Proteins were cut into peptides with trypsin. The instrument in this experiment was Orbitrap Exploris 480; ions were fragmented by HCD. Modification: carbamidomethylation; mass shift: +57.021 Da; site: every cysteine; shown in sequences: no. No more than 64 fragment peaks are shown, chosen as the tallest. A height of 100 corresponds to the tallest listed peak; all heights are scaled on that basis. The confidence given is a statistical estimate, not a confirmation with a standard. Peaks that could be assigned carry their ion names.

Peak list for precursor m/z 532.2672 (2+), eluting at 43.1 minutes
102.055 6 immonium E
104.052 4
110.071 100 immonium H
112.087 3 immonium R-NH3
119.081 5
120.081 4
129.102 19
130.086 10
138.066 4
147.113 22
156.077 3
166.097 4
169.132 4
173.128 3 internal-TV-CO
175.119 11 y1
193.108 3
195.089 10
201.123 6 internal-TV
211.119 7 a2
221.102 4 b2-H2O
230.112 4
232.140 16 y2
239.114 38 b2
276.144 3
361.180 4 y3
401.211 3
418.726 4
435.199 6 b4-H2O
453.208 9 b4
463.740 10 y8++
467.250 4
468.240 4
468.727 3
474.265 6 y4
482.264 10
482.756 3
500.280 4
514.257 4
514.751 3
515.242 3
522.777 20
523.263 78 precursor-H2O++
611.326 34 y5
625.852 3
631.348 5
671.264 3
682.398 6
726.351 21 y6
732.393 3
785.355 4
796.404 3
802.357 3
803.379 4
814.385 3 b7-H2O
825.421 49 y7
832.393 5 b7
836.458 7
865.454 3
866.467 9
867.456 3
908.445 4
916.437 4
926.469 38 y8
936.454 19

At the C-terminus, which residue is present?
R (arginine).

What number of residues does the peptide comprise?
Peptide length = 9 residues.

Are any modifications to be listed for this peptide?
No modification to report.

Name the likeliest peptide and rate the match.
HTVDHIEGR (very high)